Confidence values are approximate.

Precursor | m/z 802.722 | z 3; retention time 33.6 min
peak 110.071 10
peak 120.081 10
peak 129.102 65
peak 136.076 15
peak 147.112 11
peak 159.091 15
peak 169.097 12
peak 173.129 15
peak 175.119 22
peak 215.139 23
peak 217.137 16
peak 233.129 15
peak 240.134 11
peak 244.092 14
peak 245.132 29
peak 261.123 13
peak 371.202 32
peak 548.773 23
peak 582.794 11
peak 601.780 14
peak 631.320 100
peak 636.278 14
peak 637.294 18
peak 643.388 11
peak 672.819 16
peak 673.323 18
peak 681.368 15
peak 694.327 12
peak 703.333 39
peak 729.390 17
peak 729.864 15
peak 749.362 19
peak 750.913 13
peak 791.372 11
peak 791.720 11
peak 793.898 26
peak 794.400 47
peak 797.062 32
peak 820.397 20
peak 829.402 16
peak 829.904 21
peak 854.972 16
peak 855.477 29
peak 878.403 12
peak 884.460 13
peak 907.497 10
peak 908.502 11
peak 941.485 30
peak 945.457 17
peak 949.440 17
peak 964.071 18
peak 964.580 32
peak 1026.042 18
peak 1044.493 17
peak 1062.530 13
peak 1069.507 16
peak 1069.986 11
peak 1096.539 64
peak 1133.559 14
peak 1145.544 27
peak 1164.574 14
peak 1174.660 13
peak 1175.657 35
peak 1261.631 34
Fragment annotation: 175.119 [y1+ +R], 636.278 [y5+], 749.362 [y6+ +L], 820.397 [y7+ +A], 949.440 [y8+ +E], 1062.530 [y9+ +L], 1133.559 [y10+ +A], 371.202 [b6++], 601.780 [b11++], 637.294 [b12++ +A], 672.819 [b13++ +A], 829.402 [b16++ +LEA], 673.323 [b13++ iso1], 829.904 [b16++ iso1]
Sequence: LRAERDSAACEAALEALSEC[+71.0371]AR, 0.35

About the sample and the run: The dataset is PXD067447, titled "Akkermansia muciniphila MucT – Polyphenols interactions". The sample derives from Akkermansia muciniphila ATCC BAA-835. Conditions of this sample: strain: MucT (ATCC BAA-835); material: cells; medium: basal medium; treatment: vehicle control; time: 21 h. Digestion enzyme: trypsin. Peptides were fragmented with HCD and the spectra were recorded on Orbitrap Exploris 480.